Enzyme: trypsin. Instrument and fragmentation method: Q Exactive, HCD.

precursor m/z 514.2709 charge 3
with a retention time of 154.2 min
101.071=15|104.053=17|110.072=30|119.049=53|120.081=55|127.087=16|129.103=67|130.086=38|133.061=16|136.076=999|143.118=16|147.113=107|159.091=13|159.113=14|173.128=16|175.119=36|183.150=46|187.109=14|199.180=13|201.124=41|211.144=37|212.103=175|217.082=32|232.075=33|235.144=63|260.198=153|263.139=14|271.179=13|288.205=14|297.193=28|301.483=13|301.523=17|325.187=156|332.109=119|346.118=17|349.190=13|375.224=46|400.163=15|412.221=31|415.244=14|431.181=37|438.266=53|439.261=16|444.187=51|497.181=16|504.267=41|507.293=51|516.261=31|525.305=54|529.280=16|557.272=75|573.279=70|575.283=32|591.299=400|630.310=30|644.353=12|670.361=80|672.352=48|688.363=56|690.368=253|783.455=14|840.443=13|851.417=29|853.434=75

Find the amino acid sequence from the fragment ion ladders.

The precursor, m/z 514.2709 with charge state 3+, has neutral mass 1539.791 Da.

The y-ion series, read from the C-terminus, with a start of 19.018 (water plus a proton):
y1 147.113: +128.095 = K
y2 260.198: +113.085 = L/I
y3 375.224: +115.026 = D
y4 504.267: +129.043 = E
y5 591.299: +87.032 = S
y6 690.368: +99.069 = V
y7 853.434: +163.066 = Y
MH+ minus the last y ion: 687.36 = a stretch of undetermined residues

The b-ion series, read from the N-terminus, with a start of 1.007 (one proton):
b2 212.103: +211.096 = a gap consistent with N + P
b3 325.187: +113.084 = L/I
b4 438.266: +113.079 = L/I
b5 525.305: +87.039 = S
b6 688.363: +163.058 = Y

Together the steps give [gap 211.096]LLSYYVSEDLK, with each open stretch written as its mass. Mass does not tell L from I, so L stands for either.

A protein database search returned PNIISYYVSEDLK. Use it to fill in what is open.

211.096: PN, 211.096 by calculation
Whole peptide: calculated 1539.782 Da, measured 1539.791.

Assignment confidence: high, 90%
Assignments:
m/z 136.08: imm Y
m/z 591.30: y5
m/z 690.37: y6
m/z 212.10: b2
m/z 325.19: b3
m/z 260.20: y2
m/z 332.11: int(SED)
m/z 147.11: y1
m/z 670.36: b6-H2O
m/z 853.43: y7
m/z 129.10: y1-H2O
m/z 235.14: int(YV-CO)
m/z 688.36: b6
m/z 525.31: b5
m/z 438.27: b4
m/z 507.29: b5-H2O
m/z 672.35: y6-H2O
m/z 375.22: y3
m/z 504.27: y4
m/z 201.12: int(IS)
m/z 130.09: y1-NH3
m/z 431.18: int(VSED)
m/z 217.08: int(SE)
m/z 297.19: a3
m/z 173.13: int(IS-CO)
m/z 187.11: int(VS)
m/z 263.14: int(YV)
m/z 159.11: int(VS-CO)